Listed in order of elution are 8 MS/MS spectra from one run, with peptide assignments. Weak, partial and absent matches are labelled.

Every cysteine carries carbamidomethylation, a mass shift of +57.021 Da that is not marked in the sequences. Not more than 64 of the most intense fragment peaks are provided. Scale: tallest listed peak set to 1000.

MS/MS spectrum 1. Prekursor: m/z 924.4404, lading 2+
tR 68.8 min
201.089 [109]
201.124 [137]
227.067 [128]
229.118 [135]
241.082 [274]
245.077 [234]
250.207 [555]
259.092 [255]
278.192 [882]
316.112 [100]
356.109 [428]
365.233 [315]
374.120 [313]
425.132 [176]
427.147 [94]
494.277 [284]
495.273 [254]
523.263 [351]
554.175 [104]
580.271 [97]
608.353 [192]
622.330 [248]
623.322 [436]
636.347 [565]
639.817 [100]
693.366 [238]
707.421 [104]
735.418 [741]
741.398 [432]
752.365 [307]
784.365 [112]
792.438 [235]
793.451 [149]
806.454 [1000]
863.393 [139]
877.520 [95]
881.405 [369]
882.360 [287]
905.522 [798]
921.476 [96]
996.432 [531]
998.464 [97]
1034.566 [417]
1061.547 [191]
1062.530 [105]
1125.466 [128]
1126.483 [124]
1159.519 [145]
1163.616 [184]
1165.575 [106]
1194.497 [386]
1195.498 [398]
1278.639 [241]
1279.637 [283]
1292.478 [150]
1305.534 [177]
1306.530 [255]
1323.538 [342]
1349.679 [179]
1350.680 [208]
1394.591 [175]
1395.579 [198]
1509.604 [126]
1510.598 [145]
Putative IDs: {"LEPVYSPPGS[Phospho]PPPGDPR[Label:13C(6)]": 0.35, "LEPVYS[Phospho]PPGSPPPGDPR[Label:13C(6)]": 0.10}
Matched peaks for the leading candidate:
201.089 [109] = ?
201.124 [137] = ?
227.067 [128] = ?
229.118 [135] = ?
241.082 [274] = ?
245.077 [234] = ?
250.207 [555] = ?
259.092 [255] = ?
278.192 [882] = y2
316.112 [100] = ?
356.109 [428] = ?
365.233 [315] = ?
374.120 [313] = ?
425.132 [176] = ?
427.147 [94] = ?
494.277 [284] = ?
495.273 [254] = ?
523.263 [351] = ?
554.175 [104] = ?
580.271 [97] = y11²⁺
608.353 [192] = ?
622.330 [248] = ?
623.322 [436] = ?
636.347 [565] = ?
639.817 [100] = ?
693.366 [238] = ?
707.421 [104] = ?
735.418 [741] = ?
741.398 [432] = y7
752.365 [307] = ?
784.365 [112] = ?
792.438 [235] = ?
793.451 [149] = ?
806.454 [1000] = ?
863.393 [139] = ?
877.520 [95] = ?
881.405 [369] = ?
882.360 [287] = ?
905.522 [798] = ?
921.476 [96] = ?
996.432 [531] = ?
998.464 [97] = ?
1034.566 [417] = ?
1061.547 [191] = y11-H3PO4
1062.530 [105] = ?
1125.466 [128] = ?
1126.483 [124] = ?
1159.519 [145] = y11
1163.616 [184] = ?
1165.575 [106] = ?
1194.497 [386] = ?
1195.498 [398] = ?
1278.639 [241] = ?
1279.637 [283] = ?
1292.478 [150] = ?
1305.534 [177] = ?
1306.530 [255] = ?
1323.538 [342] = ?
1349.679 [179] = ?
1350.680 [208] = ?
1394.591 [175] = ?
1395.579 [198] = ?
1509.604 [126] = ?
1510.598 [145] = ?

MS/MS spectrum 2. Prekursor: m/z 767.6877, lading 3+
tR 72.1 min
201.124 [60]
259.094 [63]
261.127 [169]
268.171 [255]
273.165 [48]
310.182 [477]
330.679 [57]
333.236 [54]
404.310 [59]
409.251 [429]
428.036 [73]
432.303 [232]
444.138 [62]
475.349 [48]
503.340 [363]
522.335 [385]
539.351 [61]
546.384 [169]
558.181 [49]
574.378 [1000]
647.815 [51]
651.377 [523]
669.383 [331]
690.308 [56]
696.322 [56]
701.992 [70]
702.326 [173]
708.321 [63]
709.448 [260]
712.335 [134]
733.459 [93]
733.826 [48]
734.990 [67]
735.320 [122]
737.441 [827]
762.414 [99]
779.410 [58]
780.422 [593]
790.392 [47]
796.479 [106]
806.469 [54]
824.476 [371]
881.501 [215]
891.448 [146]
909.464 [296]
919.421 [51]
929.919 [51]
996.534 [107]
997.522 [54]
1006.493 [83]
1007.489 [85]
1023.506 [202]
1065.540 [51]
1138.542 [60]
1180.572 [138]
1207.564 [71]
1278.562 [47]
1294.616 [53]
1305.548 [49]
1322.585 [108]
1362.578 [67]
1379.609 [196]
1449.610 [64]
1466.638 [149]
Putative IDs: {"R[Label:13C(6)]GLVAAYSGDS[Phospho]DNEEELVER[Label:13C(6)]": 0.99}
Chemical formula: C79[13C]12H146N27O40P | Order not fixed by the main ion series: R1-L3, D10-S11, E19-R20
Matched peaks:
201.124 [60] = ?
259.094 [63] = int(EE)
261.127 [169] = ?
268.171 [255] = ?
273.165 [48] = ?
310.182 [477] = y2
330.679 [57] = ?
333.236 [54] = b3
404.310 [59] = a4
409.251 [429] = y3
428.036 [73] = ?
432.303 [232] = b4
444.138 [62] = ?
475.349 [48] = a5
503.340 [363] = b5
522.335 [385] = y4
539.351 [61] = ?
546.384 [169] = a6
558.181 [49] = ?
574.378 [1000] = b6
647.815 [51] = b13-H3PO4²⁺
651.377 [523] = y5
669.383 [331] = ?
690.308 [56] = y12-H3PO4²⁺
696.322 [56] = ?
701.992 [70] = ?
702.326 [173] = ?
708.321 [63] = ?
709.448 [260] = a7
712.335 [134] = b14-H3PO4²⁺
733.459 [93] = ?
733.826 [48] = y13-H3PO4²⁺
734.990 [67] = ?
735.320 [122] = ?
737.441 [827] = b7
762.414 [99] = y6-H2O
779.410 [58] = ?
780.422 [593] = y6
790.392 [47] = ?
796.479 [106] = a8
806.469 [54] = b8-H2O
824.476 [371] = b8
881.501 [215] = b9
891.448 [146] = y7-H2O
909.464 [296] = y7
919.421 [51] = ?
929.919 [51] = ?
996.534 [107] = ?
997.522 [54] = ?
1006.493 [83] = ?
1007.489 [85] = ?
1023.506 [202] = y8
1065.540 [51] = b11-H3PO4
1138.542 [60] = y9
1180.572 [138] = b12-H3PO4
1207.564 [71] = y10-H3PO4
1278.562 [47] = ?
1294.616 [53] = b13-H3PO4
1305.548 [49] = ?
1322.585 [108] = y11-H3PO4
1362.578 [67] = ?
1379.609 [196] = y12-H3PO4
1449.610 [64] = ?
1466.638 [149] = y13-H3PO4

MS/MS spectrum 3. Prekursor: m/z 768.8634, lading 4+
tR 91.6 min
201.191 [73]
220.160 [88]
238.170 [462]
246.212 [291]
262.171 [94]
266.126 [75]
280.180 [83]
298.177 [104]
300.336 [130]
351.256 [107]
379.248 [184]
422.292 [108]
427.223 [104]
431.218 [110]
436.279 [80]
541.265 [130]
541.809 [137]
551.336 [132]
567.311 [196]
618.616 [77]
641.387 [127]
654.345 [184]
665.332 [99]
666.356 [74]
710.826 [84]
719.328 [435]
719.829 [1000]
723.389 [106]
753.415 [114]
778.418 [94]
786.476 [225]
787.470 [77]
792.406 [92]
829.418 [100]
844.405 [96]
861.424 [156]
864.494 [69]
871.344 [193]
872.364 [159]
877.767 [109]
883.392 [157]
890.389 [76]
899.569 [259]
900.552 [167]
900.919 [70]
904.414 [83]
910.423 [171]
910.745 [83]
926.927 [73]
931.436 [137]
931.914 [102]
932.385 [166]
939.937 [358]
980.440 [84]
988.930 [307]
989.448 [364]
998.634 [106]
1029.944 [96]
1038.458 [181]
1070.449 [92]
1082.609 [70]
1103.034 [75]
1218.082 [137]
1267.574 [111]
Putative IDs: {"IK[Label:2H(4)]PVTENLVLSSHTGFCQS[Phospho]S[Phospho]GDEALSK[Label:2H(4)]": 0.85, "IK[Label:2H(4)]PVTENLVLS[Phospho]SHTGFCQSS[Phospho]GDEALSK[Label:2H(4)]": 0.05, "IK[Label:2H(4)]PVTENLVLSS[Phospho]HTGFCQSS[Phospho]GDEALSK[Label:2H(4)]": 0.05}
Chemical formula: C124H196[2H]8N34O50P2S | Order not fixed by the main ion series: I1-K2, V4-N7, L10-F16, C17-S19, S26-K27
Matched peaks for the leading candidate:
201.191 [73] = ?
220.160 [88] = y2-H2O
238.170 [462] = y2
246.212 [291] = b2
262.171 [94] = ?
266.126 [75] = ?
280.180 [83] = ?
298.177 [104] = int(PVT)
300.336 [130] = ?
351.256 [107] = y3
379.248 [184] = ?
422.292 [108] = y4
427.223 [104] = int(PVTE)
431.218 [110] = ?
436.279 [80] = ?
541.265 [130] = int(PVTEN)
541.809 [137] = ?
551.336 [132] = y5
567.311 [196] = ?
618.616 [77] = ?
641.387 [127] = ?
654.345 [184] = ?
665.332 [99] = ?
666.356 [74] = y6
710.826 [84] = ?
719.328 [435] = ?
719.829 [1000] = ?
723.389 [106] = y7
753.415 [114] = ?
778.418 [94] = ?
786.476 [225] = b7
787.470 [77] = ?
792.406 [92] = y8-H3PO4
829.418 [100] = ?
844.405 [96] = ?
861.424 [156] = ?
864.494 [69] = b16²⁺
871.344 [193] = ?
872.364 [159] = y8-H2O
877.767 [109] = ?
883.392 [157] = ?
890.389 [76] = y8
899.569 [259] = b8
900.552 [167] = ?
900.919 [70] = ?
904.414 [83] = ?
910.423 [171] = ?
910.745 [83] = y24³⁺
926.927 [73] = ?
931.436 [137] = ?
931.914 [102] = ?
932.385 [166] = y17-H3PO4²⁺
939.937 [358] = ?
980.440 [84] = ?
988.930 [307] = y18-H3PO4²⁺
989.448 [364] = ?
998.634 [106] = b9
1029.944 [96] = ?
1038.458 [181] = y19-H3PO4²⁺
1070.449 [92] = ?
1082.609 [70] = ?
1103.034 [75] = ?
1218.082 [137] = ?
1267.574 [111] = ?

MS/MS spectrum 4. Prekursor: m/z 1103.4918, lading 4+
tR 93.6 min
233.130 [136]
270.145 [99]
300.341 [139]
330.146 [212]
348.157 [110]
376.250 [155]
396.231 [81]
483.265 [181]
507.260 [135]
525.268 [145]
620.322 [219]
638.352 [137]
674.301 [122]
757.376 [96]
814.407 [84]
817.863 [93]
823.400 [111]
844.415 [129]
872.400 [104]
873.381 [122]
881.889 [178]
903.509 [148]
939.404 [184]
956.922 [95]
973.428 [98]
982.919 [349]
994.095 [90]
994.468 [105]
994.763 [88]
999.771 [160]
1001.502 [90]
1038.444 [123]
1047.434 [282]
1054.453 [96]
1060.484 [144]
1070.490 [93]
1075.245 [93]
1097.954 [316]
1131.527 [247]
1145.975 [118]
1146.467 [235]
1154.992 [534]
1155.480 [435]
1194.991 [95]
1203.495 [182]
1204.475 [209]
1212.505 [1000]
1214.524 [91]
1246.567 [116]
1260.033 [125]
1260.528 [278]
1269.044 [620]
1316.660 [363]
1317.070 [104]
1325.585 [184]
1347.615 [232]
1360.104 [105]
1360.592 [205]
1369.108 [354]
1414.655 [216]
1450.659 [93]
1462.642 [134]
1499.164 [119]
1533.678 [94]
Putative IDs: {"SS[Phospho]ISSVLK[Label:2H(4)]DPDSNPYSLLDNTESDQTADTDASESHHSTNR[Label:13C(6)]": 0.30, "SSISS[Phospho]VLK[Label:2H(4)]DPDSNPYSLLDNTESDQTADTDASESHHSTNR[Label:13C(6)]": 0.25, "SSIS[Phospho]SVLK[Label:2H(4)]DPDSNPYSLLDNTESDQTADTDASESHHSTNR[Label:13C(6)]": 0.20, "S[Phospho]SISSVLK[Label:2H(4)]DPDSNPYSLLDNTESDQTADTDASESHHSTNR[Label:13C(6)]": 0.20}
Matched peaks for the leading candidate:
233.130 [136] = y4-H2O²⁺
270.145 [99] = b3-H3PO4
300.341 [139] = ?
330.146 [212] = int(PYS-H2O)
348.157 [110] = int(PYS)
376.250 [155] = ?
396.231 [81] = y3
483.265 [181] = y4
507.260 [135] = ?
525.268 [145] = ?
620.322 [219] = y5
638.352 [137] = ?
674.301 [122] = y12²⁺
757.376 [96] = y6
814.407 [84] = ?
817.863 [93] = y15²⁺
823.400 [111] = ?
844.415 [129] = y7
872.400 [104] = b16-H2O²⁺
873.381 [122] = y16-NH3²⁺
881.889 [178] = y16²⁺
903.509 [148] = b9-H3PO4
939.404 [184] = y17²⁺
956.922 [95] = ?
973.428 [98] = ?
982.919 [349] = y18²⁺
994.095 [90] = ?
994.468 [105] = b18²⁺
994.763 [88] = ?
999.771 [160] = y27³⁺
1001.502 [90] = b9
1038.444 [123] = y19-H2O²⁺
1047.434 [282] = y19²⁺
1054.453 [96] = ?
1060.484 [144] = y9
1070.490 [93] = ?
1075.245 [93] = ?
1097.954 [316] = y20²⁺
1131.527 [247] = y10
1145.975 [118] = y21-H2O²⁺
1146.467 [235] = y21-NH3²⁺
1154.992 [534] = y21²⁺
1155.480 [435] = ?
1194.991 [95] = ?
1203.495 [182] = y22-H2O²⁺
1204.475 [209] = ?
1212.505 [1000] = y22²⁺
1214.524 [91] = ?
1246.567 [116] = y11
1260.033 [125] = y23-H2O²⁺
1260.528 [278] = y23-NH3²⁺
1269.044 [620] = y23²⁺
1316.660 [363] = b13-H3PO4
1317.070 [104] = y24-NH3²⁺
1325.585 [184] = y24²⁺
1347.615 [232] = y12
1360.104 [105] = y25-H2O²⁺
1360.592 [205] = y25-NH3²⁺
1369.108 [354] = y25²⁺
1414.655 [216] = b13
1450.659 [93] = ?
1462.642 [134] = y13
1499.164 [119] = y27²⁺
1533.678 [94] = y14

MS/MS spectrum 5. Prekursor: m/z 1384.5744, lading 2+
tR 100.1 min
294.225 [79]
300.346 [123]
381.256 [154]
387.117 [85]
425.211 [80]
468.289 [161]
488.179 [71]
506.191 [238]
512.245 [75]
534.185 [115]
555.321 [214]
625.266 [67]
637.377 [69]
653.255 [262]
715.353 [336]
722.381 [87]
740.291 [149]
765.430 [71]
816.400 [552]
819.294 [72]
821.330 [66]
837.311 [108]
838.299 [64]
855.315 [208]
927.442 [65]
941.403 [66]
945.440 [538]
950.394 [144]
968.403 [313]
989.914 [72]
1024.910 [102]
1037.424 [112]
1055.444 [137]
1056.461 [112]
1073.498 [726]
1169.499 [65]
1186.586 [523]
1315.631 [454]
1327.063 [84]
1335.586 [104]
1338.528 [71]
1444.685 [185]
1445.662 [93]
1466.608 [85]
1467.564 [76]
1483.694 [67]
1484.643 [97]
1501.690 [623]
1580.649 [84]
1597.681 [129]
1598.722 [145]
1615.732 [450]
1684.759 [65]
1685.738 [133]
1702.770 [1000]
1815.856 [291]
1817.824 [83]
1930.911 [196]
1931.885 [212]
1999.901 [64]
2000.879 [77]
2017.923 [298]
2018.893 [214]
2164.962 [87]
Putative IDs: {"FSSS[Phospho]DFSDLSNGEELQETCSSSLR[Label:13C(6)]": 0.35, "FS[Phospho]SSDFSDLSNGEELQETCSSSLR[Label:13C(6)]": 0.35, "FSS[Phospho]SDFSDLSNGEELQETCSSSLR[Label:13C(6)]": 0.30}
Matched peaks for the leading candidate:
294.225 [79] = y2
300.346 [123] = ?
381.256 [154] = y3
387.117 [85] = ?
425.211 [80] = ?
468.289 [161] = y4
488.179 [71] = ?
506.191 [238] = b5-H3PO4
512.245 [75] = ?
534.185 [115] = ?
555.321 [214] = y5
625.266 [67] = ?
637.377 [69] = ?
653.255 [262] = b6-H3PO4
715.353 [336] = y6
722.381 [87] = ?
740.291 [149] = b7-H3PO4
765.430 [71] = ?
816.400 [552] = y7
819.294 [72] = ?
821.330 [66] = ?
837.311 [108] = ?
838.299 [64] = ?
855.315 [208] = b8-H3PO4
927.442 [65] = y8-H2O
941.403 [66] = ?
945.440 [538] = y8
950.394 [144] = ?
968.403 [313] = b9-H3PO4
989.914 [72] = ?
1024.910 [102] = ?
1037.424 [112] = ?
1055.444 [137] = b10-H3PO4
1056.461 [112] = ?
1073.498 [726] = y9
1169.499 [65] = ?
1186.586 [523] = y10
1315.631 [454] = y11
1327.063 [84] = ?
1335.586 [104] = parent-H3PO4²⁺
1338.528 [71] = ?
1444.685 [185] = y12
1445.662 [93] = ?
1466.608 [85] = ?
1467.564 [76] = ?
1483.694 [67] = y13-H2O
1484.643 [97] = ?
1501.690 [623] = y13
1580.649 [84] = ?
1597.681 [129] = b15-H3PO4
1598.722 [145] = y14-NH3
1615.732 [450] = y14
1684.759 [65] = y15-H2O
1685.738 [133] = y15-NH3
1702.770 [1000] = y15
1815.856 [291] = y16
1817.824 [83] = ?
1930.911 [196] = ?
1931.885 [212] = ?
1999.901 [64] = y18-H2O
2000.879 [77] = y18-NH3
2017.923 [298] = y18
2018.893 [214] = ?
2164.962 [87] = y19

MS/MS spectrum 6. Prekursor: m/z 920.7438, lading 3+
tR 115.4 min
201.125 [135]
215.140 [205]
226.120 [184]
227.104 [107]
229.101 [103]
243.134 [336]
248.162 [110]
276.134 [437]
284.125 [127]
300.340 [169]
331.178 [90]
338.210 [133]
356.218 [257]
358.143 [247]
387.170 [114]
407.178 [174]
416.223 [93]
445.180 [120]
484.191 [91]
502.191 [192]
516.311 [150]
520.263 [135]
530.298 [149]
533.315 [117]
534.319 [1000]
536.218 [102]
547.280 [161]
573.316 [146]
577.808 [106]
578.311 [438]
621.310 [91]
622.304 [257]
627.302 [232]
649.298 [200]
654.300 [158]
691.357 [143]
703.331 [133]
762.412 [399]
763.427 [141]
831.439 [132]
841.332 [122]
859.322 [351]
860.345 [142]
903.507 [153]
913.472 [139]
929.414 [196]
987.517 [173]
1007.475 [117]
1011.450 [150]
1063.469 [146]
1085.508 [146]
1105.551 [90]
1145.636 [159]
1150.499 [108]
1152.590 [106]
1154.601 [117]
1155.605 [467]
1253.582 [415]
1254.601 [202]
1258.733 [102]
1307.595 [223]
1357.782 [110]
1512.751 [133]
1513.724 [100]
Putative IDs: {"GAFMLEPEGMSPMEPAGVS[Phospho]PMPGTQK[Label:2H(4)]": 0.90}
Chemical formula: C115H179[2H]4N28O40PS4 | Order not fixed by the main ion series: G1-F3, P7-M10, P12-E14, P15-A16, G17-V18, P20-M21, P22-K26
Matched peaks:
201.125 [135] = ?
215.140 [205] = int(LE-CO)
226.120 [184] = int(PAG)
227.104 [107] = int(EP)
229.101 [103] = int(PM)
243.134 [336] = int(LE)
248.162 [110] = ?
276.134 [437] = b3
284.125 [127] = int(PEG)
300.340 [169] = ?
331.178 [90] = ?
338.210 [133] = ?
356.218 [257] = ?
358.143 [247] = int(PME)
387.170 [114] = int(MPGT)
407.178 [174] = b4
416.223 [93] = y8-H3PO4²⁺
445.180 [120] = int(SPME)
484.191 [91] = ?
502.191 [192] = ?
516.311 [150] = y5-H2O
520.263 [135] = b5
530.298 [149] = ?
533.315 [117] = ?
534.319 [1000] = y5
536.218 [102] = ?
547.280 [161] = ?
573.316 [146] = ?
577.808 [106] = ?
578.311 [438] = y12-H3PO4²⁺
621.310 [91] = a6
622.304 [257] = ?
627.302 [232] = y12²⁺
649.298 [200] = b6
654.300 [158] = ?
691.357 [143] = ?
703.331 [133] = ?
762.412 [399] = y7
763.427 [141] = ?
831.439 [132] = y8-H3PO4
841.332 [122] = ?
859.322 [351] = ?
860.345 [142] = ?
903.507 [153] = ?
913.472 [139] = ?
929.414 [196] = y8
987.517 [173] = y10-H3PO4
1007.475 [117] = y20-H3PO4²⁺
1011.450 [150] = y9-NH3
1063.469 [146] = b10
1085.508 [146] = y10
1105.551 [90] = ?
1145.636 [159] = ?
1150.499 [108] = b11
1152.590 [106] = ?
1154.601 [117] = ?
1155.605 [467] = y12-H3PO4
1253.582 [415] = y12
1254.601 [202] = ?
1258.733 [102] = ?
1307.595 [223] = y24-H2O²⁺
1357.782 [110] = ?
1512.751 [133] = y15-H3PO4
1513.724 [100] = ?

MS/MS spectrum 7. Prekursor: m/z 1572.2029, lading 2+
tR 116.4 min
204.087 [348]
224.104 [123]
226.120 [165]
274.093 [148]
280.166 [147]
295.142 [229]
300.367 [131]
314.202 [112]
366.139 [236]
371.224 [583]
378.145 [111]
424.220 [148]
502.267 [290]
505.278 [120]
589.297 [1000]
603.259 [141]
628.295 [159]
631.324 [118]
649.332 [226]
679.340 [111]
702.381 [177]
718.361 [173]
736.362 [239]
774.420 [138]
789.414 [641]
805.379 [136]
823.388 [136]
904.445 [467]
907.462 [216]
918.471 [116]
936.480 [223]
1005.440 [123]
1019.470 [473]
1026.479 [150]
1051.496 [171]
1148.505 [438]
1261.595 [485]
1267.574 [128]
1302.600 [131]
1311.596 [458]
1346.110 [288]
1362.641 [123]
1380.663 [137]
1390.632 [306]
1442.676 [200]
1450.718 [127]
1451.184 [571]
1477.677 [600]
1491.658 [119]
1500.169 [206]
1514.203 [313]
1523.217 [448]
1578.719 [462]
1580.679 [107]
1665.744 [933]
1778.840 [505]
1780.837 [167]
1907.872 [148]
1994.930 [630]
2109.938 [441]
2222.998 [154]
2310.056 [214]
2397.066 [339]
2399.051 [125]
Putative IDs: {"GSPLS[Phospho]PQSSIDSELSTSELEDDSISMGYK[Label:2H(4)]": 0.95}
Chemical formula: C127H200[2H]4N31O57PS | Order not fixed by the main ion series: G1-S2, P3-S5, P6-Q7, Y28-K29
Matched peaks:
204.087 [348] = ?
224.104 [123] = b3-H2O
226.120 [165] = int(PQ)
274.093 [148] = ?
280.166 [147] = ?
295.142 [229] = ?
300.367 [131] = ?
314.202 [112] = y2
366.139 [236] = ?
371.224 [583] = y3
378.145 [111] = int(PLS[Phospho])
424.220 [148] = b5-H3PO4
502.267 [290] = y4
505.278 [120] = ?
589.297 [1000] = y5
603.259 [141] = int(PLS[Phospho]PQ)
628.295 [159] = int(PQSSID)
631.324 [118] = ?
649.332 [226] = b7-H3PO4
679.340 [111] = ?
702.381 [177] = y6
718.361 [173] = ?
736.362 [239] = b8-H3PO4
774.420 [138] = ?
789.414 [641] = y7
805.379 [136] = ?
823.388 [136] = b9-H3PO4
904.445 [467] = y8
907.462 [216] = ?
918.471 [116] = ?
936.480 [223] = b10-H3PO4
1005.440 [123] = ?
1019.470 [473] = y9
1026.479 [150] = ?
1051.496 [171] = b11-H3PO4
1148.505 [438] = y10
1261.595 [485] = y11
1267.574 [128] = b13-H3PO4
1302.600 [131] = y24-H2O²⁺
1311.596 [458] = y24²⁺
1346.110 [288] = y25-H3PO4²⁺
1362.641 [123] = ?
1380.663 [137] = b14-H3PO4
1390.632 [306] = y12
1442.676 [200] = ?
1450.718 [127] = ?
1451.184 [571] = y27-H3PO4²⁺
1477.677 [600] = y13
1491.658 [119] = y27-NH3²⁺
1500.169 [206] = y27²⁺
1514.203 [313] = ?
1523.217 [448] = parent-H3PO4²⁺
1578.719 [462] = y14
1580.679 [107] = ?
1665.744 [933] = y15
1778.840 [505] = y16
1780.837 [167] = ?
1907.872 [148] = y17
1994.930 [630] = y18
2109.938 [441] = y19
2222.998 [154] = y20
2310.056 [214] = y21
2397.066 [339] = y22
2399.051 [125] = ?

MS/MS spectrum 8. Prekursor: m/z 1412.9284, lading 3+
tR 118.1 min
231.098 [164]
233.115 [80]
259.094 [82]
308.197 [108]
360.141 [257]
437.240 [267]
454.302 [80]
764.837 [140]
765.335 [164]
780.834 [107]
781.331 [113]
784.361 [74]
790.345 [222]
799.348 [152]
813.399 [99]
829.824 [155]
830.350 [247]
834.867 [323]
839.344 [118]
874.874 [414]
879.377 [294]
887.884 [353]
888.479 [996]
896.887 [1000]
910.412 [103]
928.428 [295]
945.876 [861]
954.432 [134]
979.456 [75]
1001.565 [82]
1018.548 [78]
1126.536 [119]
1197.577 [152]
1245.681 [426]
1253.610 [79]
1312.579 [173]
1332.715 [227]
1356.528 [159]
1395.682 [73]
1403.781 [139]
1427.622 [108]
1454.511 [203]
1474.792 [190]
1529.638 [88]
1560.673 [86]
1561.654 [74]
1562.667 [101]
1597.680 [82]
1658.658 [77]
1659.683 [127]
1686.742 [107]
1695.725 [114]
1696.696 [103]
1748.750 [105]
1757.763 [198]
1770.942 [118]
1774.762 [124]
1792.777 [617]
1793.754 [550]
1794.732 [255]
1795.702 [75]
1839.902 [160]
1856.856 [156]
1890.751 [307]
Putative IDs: {"LGLGIDEDDPTADDTSAAVTEEMPPLEGDDDTS[Phospho]R[Label:13C(6)]MEEVD": 0.65, "LGLGIDEDDPTADDTSAAVTEEMPPLEGDDDT[Phospho]SR[Label:13C(6)]MEEVD": 0.25}
Matched peaks for the leading candidate:
231.098 [164] = ?
233.115 [80] = y2
259.094 [82] = ?
308.197 [108] = int(PPL)
360.141 [257] = int(TEE)
437.240 [267] = int(PPLE)
454.302 [80] = b5
764.837 [140] = ?
765.335 [164] = ?
780.834 [107] = ?
781.331 [113] = ?
784.361 [74] = y6
790.345 [222] = ?
799.348 [152] = ?
813.399 [99] = b8
829.824 [155] = ?
830.350 [247] = ?
834.867 [323] = ?
839.344 [118] = ?
874.874 [414] = ?
879.377 [294] = ?
887.884 [353] = ?
888.479 [996] = ?
896.887 [1000] = y16-H3PO4²⁺
910.412 [103] = b9-H2O
928.428 [295] = b9
945.876 [861] = y16²⁺
954.432 [134] = y8-H3PO4
979.456 [75] = ?
1001.565 [82] = ?
1018.548 [78] = ?
1126.536 [119] = b11
1197.577 [152] = b12
1245.681 [426] = ?
1253.610 [79] = ?
1312.579 [173] = b13
1332.715 [227] = ?
1356.528 [159] = y12-H3PO4
1395.682 [73] = ?
1403.781 [139] = ?
1427.622 [108] = b14
1454.511 [203] = y12
1474.792 [190] = ?
1529.638 [88] = ?
1560.673 [86] = ?
1561.654 [74] = ?
1562.667 [101] = ?
1597.680 [82] = b16-H2O
1658.658 [77] = ?
1659.683 [127] = ?
1686.742 [107] = b17
1695.725 [114] = y15-H3PO4
1696.696 [103] = ?
1748.750 [105] = ?
1757.763 [198] = b18
1770.942 [118] = ?
1774.762 [124] = ?
1792.777 [617] = y16-H3PO4
1793.754 [550] = ?
1794.732 [255] = ?
1795.702 [75] = ?
1839.902 [160] = ?
1856.856 [156] = b19
1890.751 [307] = y16

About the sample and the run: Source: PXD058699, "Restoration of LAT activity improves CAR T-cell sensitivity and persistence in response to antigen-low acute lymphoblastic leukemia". Derived from Homo sapiens. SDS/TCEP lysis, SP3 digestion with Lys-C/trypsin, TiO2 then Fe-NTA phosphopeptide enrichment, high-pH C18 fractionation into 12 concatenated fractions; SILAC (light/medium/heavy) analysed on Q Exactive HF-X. The sample: strain: Jurkat (CD22BBz CAR clone) co-incubated with NALM6; material: cells; time: 15 min co-incubation; extract: phosphopeptides (TiO2 and Fe-NTA enrichment); fraction: high pH fraction 6. Digest: trypsin. The fragmentation method was HCD, and the measurements were made on Q Exactive HF-X.